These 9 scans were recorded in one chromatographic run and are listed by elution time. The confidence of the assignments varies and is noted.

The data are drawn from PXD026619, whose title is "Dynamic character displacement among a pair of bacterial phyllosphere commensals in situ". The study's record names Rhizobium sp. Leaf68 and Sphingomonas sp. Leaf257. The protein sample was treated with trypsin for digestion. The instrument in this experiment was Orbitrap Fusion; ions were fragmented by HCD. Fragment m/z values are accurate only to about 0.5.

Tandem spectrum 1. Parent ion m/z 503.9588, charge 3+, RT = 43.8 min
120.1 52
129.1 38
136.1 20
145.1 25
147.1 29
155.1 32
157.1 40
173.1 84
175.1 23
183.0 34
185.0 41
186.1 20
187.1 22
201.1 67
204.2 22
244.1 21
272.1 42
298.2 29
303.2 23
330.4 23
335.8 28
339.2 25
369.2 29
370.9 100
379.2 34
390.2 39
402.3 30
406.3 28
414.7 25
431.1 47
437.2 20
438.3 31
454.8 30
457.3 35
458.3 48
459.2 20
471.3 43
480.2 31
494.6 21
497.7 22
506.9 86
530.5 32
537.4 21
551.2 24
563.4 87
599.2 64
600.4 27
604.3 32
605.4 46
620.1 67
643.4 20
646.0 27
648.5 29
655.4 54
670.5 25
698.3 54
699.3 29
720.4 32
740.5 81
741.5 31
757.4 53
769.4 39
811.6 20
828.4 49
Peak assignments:
immonium F 120.1
y1-H2O 129.1
y1 147.1
y2-NH3 187.1
y2 204.2
y3 303.2
y7²⁺ 370.9
y4 402.3
y8²⁺ 406.3
y13³⁺ 431.1
precursor-H2O³⁺ 497.7
y5 530.5
b6 599.2
b6 13C 600.4
b12²⁺ 604.3
y6 643.4
y13²⁺ 646.0
b7 698.3
b7 13C 699.3
y7 740.5
y7 13C 741.5
b8 769.4
y8 811.6
Candidate sequences:
- FAHGDAVAPLKVVGK selected as M+1 0.99
Mods: none; Bonds covered: 10 of 14

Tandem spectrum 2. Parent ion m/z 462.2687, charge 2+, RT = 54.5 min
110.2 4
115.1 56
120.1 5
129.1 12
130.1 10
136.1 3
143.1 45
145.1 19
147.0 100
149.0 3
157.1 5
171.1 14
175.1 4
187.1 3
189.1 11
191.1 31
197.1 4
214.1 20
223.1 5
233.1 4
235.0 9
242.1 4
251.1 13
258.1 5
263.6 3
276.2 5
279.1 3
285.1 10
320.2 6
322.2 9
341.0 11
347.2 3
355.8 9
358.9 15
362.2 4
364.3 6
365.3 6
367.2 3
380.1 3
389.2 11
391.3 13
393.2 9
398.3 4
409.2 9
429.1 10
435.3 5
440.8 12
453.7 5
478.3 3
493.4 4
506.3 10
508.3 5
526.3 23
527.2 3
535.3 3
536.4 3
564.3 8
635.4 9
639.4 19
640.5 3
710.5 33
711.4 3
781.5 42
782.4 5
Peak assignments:
immonium H 110.2
a1 115.1
y1-H2O 129.1
b1 143.1
y1 147.0
b2 214.1
y2-H2O 258.1
y2 276.2
b3 285.1
y5²⁺ 320.2
y6²⁺ 355.8
y3 389.2
y7²⁺ 391.3
b4 398.3
y4-H2O 508.3
y4 526.3
y4 13C 527.2
b5 535.3
y5 639.4
y5 13C 640.5
y6 710.5
y6 13C 711.4
y7 781.5
y7 13C 782.4
Candidate sequences:
- [+43.0058]-VAALHLEK 0.85
Mods: carbamylation on the N-terminus; Bonds covered: 7 of 7

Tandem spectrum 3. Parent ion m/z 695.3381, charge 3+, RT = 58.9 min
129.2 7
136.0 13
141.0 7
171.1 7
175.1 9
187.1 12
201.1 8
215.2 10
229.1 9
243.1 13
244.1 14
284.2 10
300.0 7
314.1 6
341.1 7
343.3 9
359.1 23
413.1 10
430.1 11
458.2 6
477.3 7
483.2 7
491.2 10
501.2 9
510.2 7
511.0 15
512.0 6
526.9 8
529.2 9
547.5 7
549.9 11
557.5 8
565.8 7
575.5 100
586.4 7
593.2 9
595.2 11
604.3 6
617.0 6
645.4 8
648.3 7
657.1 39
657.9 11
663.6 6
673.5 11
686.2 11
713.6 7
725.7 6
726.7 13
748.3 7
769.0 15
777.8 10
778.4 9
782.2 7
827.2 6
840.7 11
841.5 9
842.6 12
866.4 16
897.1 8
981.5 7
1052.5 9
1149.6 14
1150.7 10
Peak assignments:
immonium Y 136.0
y1 175.1
b2 187.1
b3 244.1
b4-H2O 341.1
b4 or y3 359.1
b5 430.1
y8²⁺ 491.2
a6 501.2
y9²⁺ 526.9
b6 529.2
y10²⁺ 575.5
y11²⁺ 657.1
y12²⁺ 713.6
y13-H2O²⁺ 769.0
y13²⁺ 777.8
y7 866.4
y8 981.5
y9 1052.5
y10 1149.6
y10 13C 1150.7
Candidate sequences:
- ADGDAVEIYPADSEYKALR selected as M+1 0.99
Mods: none; Bonds covered: 11 of 18

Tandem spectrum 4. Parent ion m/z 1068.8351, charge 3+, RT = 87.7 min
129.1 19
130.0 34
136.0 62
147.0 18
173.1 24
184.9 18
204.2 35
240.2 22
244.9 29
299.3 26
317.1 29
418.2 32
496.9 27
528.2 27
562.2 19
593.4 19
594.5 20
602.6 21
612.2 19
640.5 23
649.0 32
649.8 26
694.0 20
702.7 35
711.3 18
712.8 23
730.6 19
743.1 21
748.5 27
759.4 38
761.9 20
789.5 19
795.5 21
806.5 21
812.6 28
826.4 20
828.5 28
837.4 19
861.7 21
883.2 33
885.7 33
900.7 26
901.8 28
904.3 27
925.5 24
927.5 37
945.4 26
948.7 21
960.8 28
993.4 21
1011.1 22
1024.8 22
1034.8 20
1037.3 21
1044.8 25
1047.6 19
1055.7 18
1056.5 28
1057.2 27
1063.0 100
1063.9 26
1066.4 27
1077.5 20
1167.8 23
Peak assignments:
y1-H2O 129.1
immonium Y 136.0
y1 147.0
a2 173.1
y2 204.2
y3-H2O 299.3
y3 317.1
y4 418.2
b11²⁺ 702.7
b6 748.5
y8 945.4
y9-NH3 1056.5
b17-H2O²⁺ 1057.2
b17²⁺ 1066.4
Candidate sequences:
- SLYIDRIYDTYIDEEQLQDC[+57.0215]DHTIGK selected as M+1 0.75

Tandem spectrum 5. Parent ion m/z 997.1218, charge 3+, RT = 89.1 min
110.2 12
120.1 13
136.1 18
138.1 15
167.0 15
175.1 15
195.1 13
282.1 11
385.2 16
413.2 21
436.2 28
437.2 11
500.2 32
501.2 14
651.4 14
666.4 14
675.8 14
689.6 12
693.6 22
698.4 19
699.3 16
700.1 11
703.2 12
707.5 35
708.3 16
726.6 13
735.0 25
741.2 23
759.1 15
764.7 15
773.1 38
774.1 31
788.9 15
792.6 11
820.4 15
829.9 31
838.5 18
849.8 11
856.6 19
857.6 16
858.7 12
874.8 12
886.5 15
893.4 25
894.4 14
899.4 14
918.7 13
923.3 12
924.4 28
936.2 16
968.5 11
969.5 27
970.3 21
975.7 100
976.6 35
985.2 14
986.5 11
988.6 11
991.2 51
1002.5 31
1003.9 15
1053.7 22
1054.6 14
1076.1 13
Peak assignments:
immonium H 110.2
immonium F 120.1
immonium Y 136.1
y1 175.1
a4 385.2
b4 413.2
b5 500.2
b5 13C 501.2
y5 651.4
b14-H2O²⁺ 698.4
b14²⁺ 707.5
b15²⁺ 773.1
b9-H2O or b16-H2O²⁺ 820.4
b9 838.5
y15²⁺ 856.6
b18²⁺ 886.5
y8 893.4
y8 13C 894.4
Candidate sequences:
- AM[+15.9949]GHSPAGLFGFSHMLGGYC[+57.0215]GGQAEYLR selected as M+2 0.95
Mods: oxidation on M2 and carbamidomethylation on C20; Bonds covered: 10 of 27

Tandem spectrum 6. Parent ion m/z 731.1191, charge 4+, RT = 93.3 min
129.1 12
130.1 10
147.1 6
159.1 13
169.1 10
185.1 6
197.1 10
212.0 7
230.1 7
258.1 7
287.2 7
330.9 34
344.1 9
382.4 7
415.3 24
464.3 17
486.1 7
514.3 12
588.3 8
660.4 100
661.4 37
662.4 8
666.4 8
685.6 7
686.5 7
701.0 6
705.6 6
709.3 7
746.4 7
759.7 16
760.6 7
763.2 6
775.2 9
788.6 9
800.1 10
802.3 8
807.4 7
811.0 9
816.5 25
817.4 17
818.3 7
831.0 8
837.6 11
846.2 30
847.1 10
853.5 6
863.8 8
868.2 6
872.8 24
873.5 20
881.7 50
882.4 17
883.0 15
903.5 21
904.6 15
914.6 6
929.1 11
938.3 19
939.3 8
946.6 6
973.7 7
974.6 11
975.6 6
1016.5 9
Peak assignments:
y1-H2O 129.1
y1 147.1
a2 230.1
b2 258.1
y6²⁺ 330.9
y4 464.3
y6 660.4
y6 13C 661.4
y15²⁺ 686.5
b6 746.4
y8 816.5
y8 13C 817.4
b15²⁺ 846.2
b16²⁺ 881.7
y9 903.5
y9 13C 904.6
b17-H2O²⁺ 929.1
b17²⁺ 938.3
b18²⁺ 973.7
y10 974.6
y10 13C 975.6
Candidate sequences:
- WATC[+57.0215]NIYSTQDHAAAAIAASGVPVFAVK selected as M+2 0.98
Mods: carbamidomethylation on C4; Bonds covered: 12 of 27

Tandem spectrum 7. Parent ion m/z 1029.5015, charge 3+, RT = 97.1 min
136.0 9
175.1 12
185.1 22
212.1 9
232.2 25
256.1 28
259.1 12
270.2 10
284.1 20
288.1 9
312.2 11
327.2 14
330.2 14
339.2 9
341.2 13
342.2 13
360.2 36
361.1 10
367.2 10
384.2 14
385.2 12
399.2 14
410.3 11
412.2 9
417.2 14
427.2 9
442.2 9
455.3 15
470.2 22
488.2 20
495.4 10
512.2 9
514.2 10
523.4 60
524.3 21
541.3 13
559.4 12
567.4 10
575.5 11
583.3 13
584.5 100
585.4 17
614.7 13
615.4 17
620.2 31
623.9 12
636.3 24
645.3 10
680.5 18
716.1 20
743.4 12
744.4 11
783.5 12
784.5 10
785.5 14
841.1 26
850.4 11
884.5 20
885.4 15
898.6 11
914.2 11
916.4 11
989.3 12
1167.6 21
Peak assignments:
immonium Y 136.0
y1 175.1
b2 185.1
y2 232.2
b3 256.1
b4 327.2
y3 360.2
y3 13C 361.1
b5 384.2
a6 427.2
b6 455.3
b7 512.2
y4 523.4
y4 13C 524.3
b8 583.3
y10²⁺ 584.5
y11²⁺ 620.2
y5 636.3
b15²⁺ 680.5
b16²⁺ 716.1
b9 743.4
y6 783.5
b19-H2O²⁺ 850.4
y7 884.5
y10 1167.6
Candidate sequences:
- ALAAGAGAC[+57.0215]M[+15.9949]VGSLLAGTEEAPGETFLYQGR selected as M+2 0.99
Mods: carbamidomethylation on C9 and oxidation on M10; Bonds covered: 19 of 30

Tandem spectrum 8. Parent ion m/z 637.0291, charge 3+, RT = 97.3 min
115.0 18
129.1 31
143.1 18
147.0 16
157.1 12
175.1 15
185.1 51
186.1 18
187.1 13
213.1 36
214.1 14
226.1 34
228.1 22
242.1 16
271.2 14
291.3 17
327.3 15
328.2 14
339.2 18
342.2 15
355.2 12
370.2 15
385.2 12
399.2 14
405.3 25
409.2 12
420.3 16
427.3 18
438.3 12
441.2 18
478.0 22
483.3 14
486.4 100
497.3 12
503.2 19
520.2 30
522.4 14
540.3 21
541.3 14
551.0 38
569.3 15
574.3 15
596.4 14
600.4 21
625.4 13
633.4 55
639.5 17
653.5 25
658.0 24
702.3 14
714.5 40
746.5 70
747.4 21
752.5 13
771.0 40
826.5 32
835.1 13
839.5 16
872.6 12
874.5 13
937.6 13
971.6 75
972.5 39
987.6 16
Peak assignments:
y1 175.1
a2 185.1
b2 213.1
y3 405.3
y8²⁺ 486.4
b6 497.3
y4-NH3 503.2
y4 520.2
b7 596.4
a8 625.4
y5 633.4
b8 653.5
y6 746.5
y6 13C 747.4
b9 752.5
y7 874.5
b11 937.6
y8 971.6
y8 13C 972.5
Candidate sequences:
- IVIGGGVGVGQPQLLDMVR selected as M+1 0.99
Mods: none; Bonds covered: 12 of 18

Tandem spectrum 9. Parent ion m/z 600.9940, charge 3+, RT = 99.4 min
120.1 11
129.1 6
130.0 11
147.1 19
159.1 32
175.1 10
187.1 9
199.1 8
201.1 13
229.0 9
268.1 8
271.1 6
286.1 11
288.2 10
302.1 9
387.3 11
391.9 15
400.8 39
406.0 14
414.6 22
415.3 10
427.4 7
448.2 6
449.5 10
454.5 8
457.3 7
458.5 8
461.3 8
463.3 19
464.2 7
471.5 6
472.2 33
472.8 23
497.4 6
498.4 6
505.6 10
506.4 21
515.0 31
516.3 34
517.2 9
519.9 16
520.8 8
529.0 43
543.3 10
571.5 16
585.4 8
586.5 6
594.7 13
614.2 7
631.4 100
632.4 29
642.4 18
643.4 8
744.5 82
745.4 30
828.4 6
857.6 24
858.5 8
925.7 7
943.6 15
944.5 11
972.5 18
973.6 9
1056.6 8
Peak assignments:
immonium W 159.1
y1 175.1
y2-NH3 271.1
b2 286.1
y2 288.2
y3 387.3
b7-H2O²⁺ 463.3
b7²⁺ or b11³⁺ 472.2
y4 516.3
y4 13C 517.2
b8-H2O²⁺ 519.9
b8²⁺ 529.0
b4 543.3
b9²⁺ 585.4
precursor-H2O³⁺ 594.7
y5 631.4
y5 13C 632.4
b5 642.4
b5 13C 643.4
y6 744.5
y6 13C 745.4
b6 828.4
y7 857.6
y7 13C 858.5
b7 943.6
b7 13C 944.5
y8 972.5
y8 13C 973.6
b8 1056.6
Candidate sequences:
- ERKEVWDILDEVIR selected as M+1 0.99
Mods: none; Bonds covered: 11 of 13